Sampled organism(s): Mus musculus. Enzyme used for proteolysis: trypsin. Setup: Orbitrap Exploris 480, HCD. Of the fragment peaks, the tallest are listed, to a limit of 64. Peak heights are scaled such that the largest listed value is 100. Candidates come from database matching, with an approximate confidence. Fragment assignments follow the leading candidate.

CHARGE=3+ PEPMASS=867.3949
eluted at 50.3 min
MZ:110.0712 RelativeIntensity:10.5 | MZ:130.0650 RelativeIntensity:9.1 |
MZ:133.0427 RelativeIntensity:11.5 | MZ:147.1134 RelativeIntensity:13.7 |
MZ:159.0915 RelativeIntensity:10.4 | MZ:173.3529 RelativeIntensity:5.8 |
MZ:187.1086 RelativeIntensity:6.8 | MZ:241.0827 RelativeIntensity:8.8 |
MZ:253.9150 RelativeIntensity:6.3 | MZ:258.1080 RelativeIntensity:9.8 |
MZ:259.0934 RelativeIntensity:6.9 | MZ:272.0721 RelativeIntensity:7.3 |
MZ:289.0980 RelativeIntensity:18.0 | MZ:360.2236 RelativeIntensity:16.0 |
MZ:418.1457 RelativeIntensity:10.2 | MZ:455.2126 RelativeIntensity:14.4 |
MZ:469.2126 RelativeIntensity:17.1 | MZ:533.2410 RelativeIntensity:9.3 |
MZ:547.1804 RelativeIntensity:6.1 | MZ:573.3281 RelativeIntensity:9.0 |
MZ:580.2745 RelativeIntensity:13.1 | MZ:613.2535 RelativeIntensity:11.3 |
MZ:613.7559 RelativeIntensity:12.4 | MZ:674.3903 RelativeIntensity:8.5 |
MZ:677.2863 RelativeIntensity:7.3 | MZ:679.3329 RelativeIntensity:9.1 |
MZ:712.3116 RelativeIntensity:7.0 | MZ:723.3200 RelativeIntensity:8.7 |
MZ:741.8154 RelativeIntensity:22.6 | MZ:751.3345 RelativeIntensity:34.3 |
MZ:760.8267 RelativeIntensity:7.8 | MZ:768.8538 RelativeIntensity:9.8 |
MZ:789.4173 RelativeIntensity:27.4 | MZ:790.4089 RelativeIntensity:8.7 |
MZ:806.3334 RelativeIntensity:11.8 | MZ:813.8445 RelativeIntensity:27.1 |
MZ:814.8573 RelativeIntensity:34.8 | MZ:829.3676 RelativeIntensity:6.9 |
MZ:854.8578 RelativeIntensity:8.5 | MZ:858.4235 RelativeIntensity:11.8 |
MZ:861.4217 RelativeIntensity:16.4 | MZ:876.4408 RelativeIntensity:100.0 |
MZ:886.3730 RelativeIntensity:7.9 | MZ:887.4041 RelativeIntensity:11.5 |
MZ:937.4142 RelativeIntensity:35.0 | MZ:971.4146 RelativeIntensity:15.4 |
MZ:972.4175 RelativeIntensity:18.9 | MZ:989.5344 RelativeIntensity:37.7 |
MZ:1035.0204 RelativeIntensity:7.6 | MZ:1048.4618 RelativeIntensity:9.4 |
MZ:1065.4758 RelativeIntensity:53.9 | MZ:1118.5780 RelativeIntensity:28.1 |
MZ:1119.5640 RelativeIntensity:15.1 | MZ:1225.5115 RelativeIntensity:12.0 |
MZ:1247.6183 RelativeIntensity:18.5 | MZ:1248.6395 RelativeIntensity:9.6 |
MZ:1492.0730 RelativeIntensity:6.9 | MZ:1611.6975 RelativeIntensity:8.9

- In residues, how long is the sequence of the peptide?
  The peptide has 22 residues.

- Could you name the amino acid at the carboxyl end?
  Lysine, i.e. K.

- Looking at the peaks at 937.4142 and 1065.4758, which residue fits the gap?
  The peaks are 128.0616 apart, matching glutamine (Q) with residue mass 128.0586.

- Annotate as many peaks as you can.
  y1+ = 147.1134, y3+ = 360.2236, y5+ = 573.3281, y6+ = 674.3903, y7+ = 789.4173, y8+ = 876.4408, y9+ = 989.5344, y10+ = 1118.5780, y11+ = 1247.6183, b5+ = 580.2745, b7+ = 751.3345, b8+ = 937.4142, b8++ = 469.2126, b9+ = 1065.4758, b9++ = 533.2410, b10+ = 1225.5115, b10++ = 613.2535, b11++ = 677.2863, b12++ = 741.8154, b13++ = 806.3334, y8-H2O+ = 858.4235, y12-H2O++ = 679.3329, b9-NH3+ = 1048.4618, a2+ = 187.1086, EE-H2O internal = 241.0827, QE internal = 258.1080, EE internal = 259.0934, QC[Carbamidomethyl] internal = 289.0980, C[Carbamidomethyl]QEE internal = 547.1804, imm(H) = 110.0712, imm(C(cam)) = 133.0427, imm(W) = 159.0915, b10++ M+1 = 613.7559

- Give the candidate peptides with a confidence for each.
  DVDHLGNWQC[Carbamidomethyl]QEEISDTNVNVK
Match confidence: 99%
Not ruled out: none

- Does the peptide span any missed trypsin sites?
  Count: 0.